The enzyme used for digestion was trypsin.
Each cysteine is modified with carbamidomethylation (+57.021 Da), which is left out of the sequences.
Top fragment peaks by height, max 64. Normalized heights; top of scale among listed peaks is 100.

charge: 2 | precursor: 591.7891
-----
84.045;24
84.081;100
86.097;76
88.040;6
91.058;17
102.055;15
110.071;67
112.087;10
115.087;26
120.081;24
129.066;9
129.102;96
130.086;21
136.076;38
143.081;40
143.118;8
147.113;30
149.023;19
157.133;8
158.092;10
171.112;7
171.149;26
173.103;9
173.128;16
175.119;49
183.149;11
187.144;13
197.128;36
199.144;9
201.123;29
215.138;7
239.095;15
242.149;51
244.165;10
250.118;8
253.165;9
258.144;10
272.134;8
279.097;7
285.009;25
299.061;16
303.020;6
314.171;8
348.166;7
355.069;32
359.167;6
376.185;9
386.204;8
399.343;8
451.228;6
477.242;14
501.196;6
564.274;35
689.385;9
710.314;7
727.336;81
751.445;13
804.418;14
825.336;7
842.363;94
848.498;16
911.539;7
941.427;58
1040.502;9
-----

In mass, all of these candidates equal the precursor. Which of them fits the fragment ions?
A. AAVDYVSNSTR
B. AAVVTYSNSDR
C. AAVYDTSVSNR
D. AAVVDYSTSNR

D, that is, AAVVDYSTSNR. Matched ions (b and y): 7 for A, 6 for B, 5 for C and 9 for D.

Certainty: near certain, 99%
What each peak is: 175.119: y1, 477.242: y4, 564.274: y5, 727.336: y6, 842.363: y7, 941.427: y8, 1040.502: y9, 143.081: b2, 242.149: b3, 158.092: y1-NH3, 272.134: y2-NH3, 359.167: y3-NH3, 710.314: y6-NH3, 825.336: y7-NH3, 115.087: a2, 314.171: int. VVD, 88.040: D immonium, 112.087: R-NH3 immonium, 136.076: Y immonium